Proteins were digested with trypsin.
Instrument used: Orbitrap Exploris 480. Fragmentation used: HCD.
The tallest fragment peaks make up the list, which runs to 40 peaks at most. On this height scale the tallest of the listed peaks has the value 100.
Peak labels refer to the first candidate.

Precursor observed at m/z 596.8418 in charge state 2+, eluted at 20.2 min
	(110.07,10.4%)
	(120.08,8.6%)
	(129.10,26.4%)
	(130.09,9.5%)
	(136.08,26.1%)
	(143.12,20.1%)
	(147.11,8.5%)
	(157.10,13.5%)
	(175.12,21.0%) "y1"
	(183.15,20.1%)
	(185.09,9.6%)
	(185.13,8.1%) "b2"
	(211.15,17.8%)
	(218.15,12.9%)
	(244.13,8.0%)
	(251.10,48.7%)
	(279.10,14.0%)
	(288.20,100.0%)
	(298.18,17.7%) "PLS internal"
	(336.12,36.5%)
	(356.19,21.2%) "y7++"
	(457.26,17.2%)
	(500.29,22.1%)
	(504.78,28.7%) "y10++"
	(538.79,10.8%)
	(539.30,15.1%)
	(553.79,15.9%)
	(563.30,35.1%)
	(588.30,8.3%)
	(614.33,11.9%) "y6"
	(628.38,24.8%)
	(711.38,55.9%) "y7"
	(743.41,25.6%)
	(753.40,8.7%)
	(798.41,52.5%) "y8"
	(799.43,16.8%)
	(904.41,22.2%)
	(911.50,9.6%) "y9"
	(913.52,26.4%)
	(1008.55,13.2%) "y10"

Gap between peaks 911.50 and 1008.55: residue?
Spacing 97.05 -> proline (P), residue mass 97.05.

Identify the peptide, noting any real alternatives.
IAPLSPPSTGPR
Assignment confidence: confident, 99%
Competing matches: none
Probable second peptide in the scan: DYGLDKPDIR, charge 2, m/z 596.31; its peaks: 279.10 is b2 | 288.20 is y2 | 336.12 is b3 | 500.29 is y4 | 628.38 is y5 | 743.41 is y6 | 904.41 is b8 | 913.52 is y8